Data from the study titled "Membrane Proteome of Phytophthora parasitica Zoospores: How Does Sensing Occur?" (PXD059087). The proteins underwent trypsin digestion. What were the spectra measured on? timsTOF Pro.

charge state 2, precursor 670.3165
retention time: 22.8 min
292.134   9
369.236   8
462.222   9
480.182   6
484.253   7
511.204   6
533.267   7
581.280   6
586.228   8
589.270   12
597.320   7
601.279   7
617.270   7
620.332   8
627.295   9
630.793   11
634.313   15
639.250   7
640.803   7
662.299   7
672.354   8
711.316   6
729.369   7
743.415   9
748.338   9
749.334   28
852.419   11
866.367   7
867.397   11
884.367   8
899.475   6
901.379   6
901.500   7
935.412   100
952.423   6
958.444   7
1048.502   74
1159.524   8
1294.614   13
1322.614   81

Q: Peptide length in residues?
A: Length: 11 residues.

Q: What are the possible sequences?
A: YQIWDTAGQ[+0.9840]EK, probable

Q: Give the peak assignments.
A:
292.134: b2
462.222: y4
533.267: y5
617.270: y6-NH3
634.313: y6
749.334: y7
935.412: b8
1048.502: y9
1159.524: y10-NH3